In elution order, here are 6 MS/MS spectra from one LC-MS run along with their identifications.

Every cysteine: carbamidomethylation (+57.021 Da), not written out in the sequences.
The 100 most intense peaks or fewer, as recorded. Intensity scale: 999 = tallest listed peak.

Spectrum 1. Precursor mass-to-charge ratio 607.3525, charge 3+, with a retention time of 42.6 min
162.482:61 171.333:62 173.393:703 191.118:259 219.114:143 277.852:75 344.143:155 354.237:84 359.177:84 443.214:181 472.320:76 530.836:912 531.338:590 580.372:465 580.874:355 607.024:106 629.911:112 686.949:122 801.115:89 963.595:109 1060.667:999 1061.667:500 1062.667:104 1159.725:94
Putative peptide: FADDLVVPGALHLVVVR [0.90]
Species: Ferrimicrobium acidiphilum
Observed mass: 1819.036 Da
Fragment matches: 191.118 -> a2; 219.114 -> b2; 443.214 -> int. DDLV; 472.320 -> y4; 530.836 -> y10²⁺; 531.338 -> y10²⁺+i; 580.372 -> y11²⁺; 580.874 -> y11²⁺+i; 629.911 -> y12²⁺; 963.595 -> y9; 1060.667 -> y10; 1061.667 -> y10+i; 1062.667 -> y10+2i; 1159.725 -> y11

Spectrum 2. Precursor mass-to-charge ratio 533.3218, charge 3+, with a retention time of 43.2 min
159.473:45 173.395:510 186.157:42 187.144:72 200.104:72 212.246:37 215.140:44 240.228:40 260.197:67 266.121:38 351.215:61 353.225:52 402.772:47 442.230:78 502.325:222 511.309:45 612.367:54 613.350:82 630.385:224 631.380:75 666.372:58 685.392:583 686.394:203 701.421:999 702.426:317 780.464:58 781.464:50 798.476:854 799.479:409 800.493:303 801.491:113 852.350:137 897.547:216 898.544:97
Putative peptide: KLQLSDLVAQLEIK [0.90]
Species: Ferrimicrobium acidiphilum
Observed mass: 1596.944 Da
Fragment matches: 200.104 -> int. AQ; 260.197 -> y2; 351.215 -> y6²⁺; 442.230 -> int. AQLE; 502.325 -> y4; 630.385 -> y5; 685.392 -> b6; 686.394 -> b6+i; 701.421 -> y6; 702.426 -> y6+i; 780.464 -> b7-H2O; 781.464 -> b7-H2O+i; 798.476 -> b7; 799.479 -> parent²⁺; 800.493 -> y7; 801.491 -> y7+i; 897.547 -> b8; 898.544 -> b8+i

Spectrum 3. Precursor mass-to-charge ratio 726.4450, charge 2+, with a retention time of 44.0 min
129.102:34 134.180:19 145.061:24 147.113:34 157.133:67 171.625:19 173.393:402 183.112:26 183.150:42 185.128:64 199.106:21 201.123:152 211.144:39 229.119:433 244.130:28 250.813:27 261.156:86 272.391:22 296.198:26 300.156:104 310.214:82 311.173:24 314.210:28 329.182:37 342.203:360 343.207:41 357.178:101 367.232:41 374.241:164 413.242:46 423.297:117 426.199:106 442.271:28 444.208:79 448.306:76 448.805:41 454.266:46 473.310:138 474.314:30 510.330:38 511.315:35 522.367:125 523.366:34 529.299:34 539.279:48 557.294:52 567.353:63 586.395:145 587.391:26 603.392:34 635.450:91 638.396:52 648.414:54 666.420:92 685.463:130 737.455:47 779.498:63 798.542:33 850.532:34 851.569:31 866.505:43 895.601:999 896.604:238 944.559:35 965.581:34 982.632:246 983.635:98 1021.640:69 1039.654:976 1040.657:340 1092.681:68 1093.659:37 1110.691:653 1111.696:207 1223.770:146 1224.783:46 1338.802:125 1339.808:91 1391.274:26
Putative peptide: IDLAGSPIVLVLNK [0.99]
Species: Ferrimicrobium acidiphilum
Observed mass: 1450.875 Da
Fragment matches: 129.102 -> y1-H2O; 145.061 -> int. GS; 147.113 -> y1; 157.133 -> int. LA-CO; 183.150 -> int. PI-CO; 185.128 -> int. LA; 201.123 -> a2; 211.144 -> int. PI; 229.119 -> b2; 244.130 -> y2-NH3; 261.156 -> y2; 300.156 -> int. DLA; 310.214 -> int. PIV; 314.210 -> a3; 329.182 -> int. LAGS; 342.203 -> b3; 343.207 -> b3+i; 357.178 -> int. DLAG; 374.241 -> y3; 413.242 -> b4; 423.297 -> int. PIVL; 448.306 -> y8²⁺; 448.805 -> y8²⁺+i; 473.310 -> y4; 474.314 -> y4+i; 522.367 -> int. PIVLV; 523.366 -> int. PIVLV+i; 529.299 -> a6; 539.279 -> b6-H2O; 557.294 -> b6; 586.395 -> y5; 603.392 -> y12-H2O²⁺; 635.450 -> int. PIVLVL; 685.463 -> y6; 798.542 -> y7; 866.505 -> b9; 895.601 -> y8; 896.604 -> y8+i; 982.632 -> y9; 983.635 -> y9+i; 1021.640 -> y10-H2O; 1039.654 -> y10; 1040.657 -> y10+i; 1092.681 -> y11-H2O; 1093.659 -> y11-NH3; 1110.691 -> y11; 1111.696 -> y11+i; 1223.770 -> y12; 1224.783 -> y12+i; 1338.802 -> y13; 1339.808 -> y13+i

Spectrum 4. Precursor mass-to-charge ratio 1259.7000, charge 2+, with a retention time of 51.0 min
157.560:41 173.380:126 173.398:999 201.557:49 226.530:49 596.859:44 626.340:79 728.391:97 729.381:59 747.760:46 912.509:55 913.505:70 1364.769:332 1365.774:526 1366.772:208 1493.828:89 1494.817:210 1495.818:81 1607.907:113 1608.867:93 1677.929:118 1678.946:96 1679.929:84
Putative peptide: AIIATEEIALEPATTALALAPWPR [0.90]
Species: Ferrimicrobium acidiphilum
Observed mass: 2517.385 Da
Fragment matches: 626.340 -> y5; 728.391 -> b7; 912.509 -> b9; 1364.769 -> y13; 1365.774 -> y13+i; 1366.772 -> y13+2i; 1493.828 -> y14; 1677.929 -> y16; 1678.946 -> y16+i

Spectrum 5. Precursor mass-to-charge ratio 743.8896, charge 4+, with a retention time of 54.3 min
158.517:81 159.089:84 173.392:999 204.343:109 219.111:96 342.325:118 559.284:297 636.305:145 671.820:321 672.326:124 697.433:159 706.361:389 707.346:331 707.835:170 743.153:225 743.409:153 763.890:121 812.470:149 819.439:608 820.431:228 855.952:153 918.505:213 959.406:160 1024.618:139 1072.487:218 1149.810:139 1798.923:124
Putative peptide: DGTDRDAVEIAQAALLAGSSLVIFPEGTR [0.90]
Species: Ferrimicrobium acidiphilum
Observed mass: 2971.529 Da
Fragment matches: 559.284 -> y5; 636.305 -> b12²⁺; 671.820 -> b13²⁺; 672.326 -> b13²⁺+i; 706.361 -> y6; 707.346 -> b14²⁺; 763.890 -> b15²⁺; 819.439 -> y7; 820.431 -> b16²⁺; 855.952 -> b17²⁺; 918.505 -> y8; 959.406 -> b9; 1072.487 -> b10

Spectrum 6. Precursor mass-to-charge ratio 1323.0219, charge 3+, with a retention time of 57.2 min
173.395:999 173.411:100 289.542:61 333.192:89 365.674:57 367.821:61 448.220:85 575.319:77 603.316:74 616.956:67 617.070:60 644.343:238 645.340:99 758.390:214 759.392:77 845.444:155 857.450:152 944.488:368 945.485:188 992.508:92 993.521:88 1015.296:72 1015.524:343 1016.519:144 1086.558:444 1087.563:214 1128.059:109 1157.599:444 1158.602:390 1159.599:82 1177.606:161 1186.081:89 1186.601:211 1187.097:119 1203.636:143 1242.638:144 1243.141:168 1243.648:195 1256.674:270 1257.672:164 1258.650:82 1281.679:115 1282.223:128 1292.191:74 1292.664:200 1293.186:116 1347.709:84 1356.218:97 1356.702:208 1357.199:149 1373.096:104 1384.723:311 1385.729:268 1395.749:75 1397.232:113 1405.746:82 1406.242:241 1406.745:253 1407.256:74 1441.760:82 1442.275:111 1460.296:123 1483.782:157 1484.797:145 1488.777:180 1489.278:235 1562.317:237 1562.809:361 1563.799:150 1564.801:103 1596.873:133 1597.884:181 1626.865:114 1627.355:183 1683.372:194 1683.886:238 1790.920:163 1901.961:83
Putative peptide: FGALDVLEFGELDRPELGPDTVLVQVAAASVNPVDWK [0.90]
Species: Ferrimicrobium acidiphilum
Observed mass: 3966.044 Da
Fragment matches: 333.192 -> y2; 448.220 -> y3; 575.319 -> a6; 603.316 -> b6; 644.343 -> y5; 758.390 -> y6; 759.392 -> y6+i; 845.444 -> b8; 857.450 -> y7; 944.488 -> y8; 945.485 -> y8+i; 992.508 -> b9; 993.521 -> b9+i; 1015.524 -> y9; 1016.519 -> y9+i; 1086.558 -> y10; 1087.563 -> y10+i; 1128.059 -> b21-NH3²⁺; 1157.599 -> y11; 1158.602 -> y11+i; 1159.599 -> y11+2i; 1186.081 -> b22²⁺; 1242.638 -> b23²⁺; 1243.141 -> b23²⁺+i; 1243.648 -> b23²⁺+2i; 1256.674 -> y12; 1257.672 -> y12+i; 1292.191 -> b24²⁺; 1347.709 -> b25-NH3²⁺; 1356.218 -> b25²⁺; 1384.723 -> y13; 1385.729 -> y13+i; 1397.232 -> b26-NH3²⁺; 1405.746 -> b26²⁺; 1406.242 -> b26²⁺+i; 1406.745 -> b26²⁺+2i; 1407.256 -> b26²⁺+3i; 1483.782 -> y14; 1484.797 -> y14+i; 1596.873 -> y15; 1597.884 -> y15+i; 1901.961 -> b17

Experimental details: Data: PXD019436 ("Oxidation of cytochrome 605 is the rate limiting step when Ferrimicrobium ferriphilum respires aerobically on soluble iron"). This sample is of Ferrimicrobium acidiphilum DSM 19497 origin. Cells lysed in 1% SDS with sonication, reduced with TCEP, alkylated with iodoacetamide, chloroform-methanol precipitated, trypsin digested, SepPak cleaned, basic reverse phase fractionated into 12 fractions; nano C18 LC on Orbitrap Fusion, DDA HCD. The sample: run type: fraction series; strain: DSM 19497; material: cells; fraction: basic reverse phase fraction 03. The protease here was trypsin. Tandem mass spectra were obtained on Orbitrap Fusion by means of HCD fragmentation.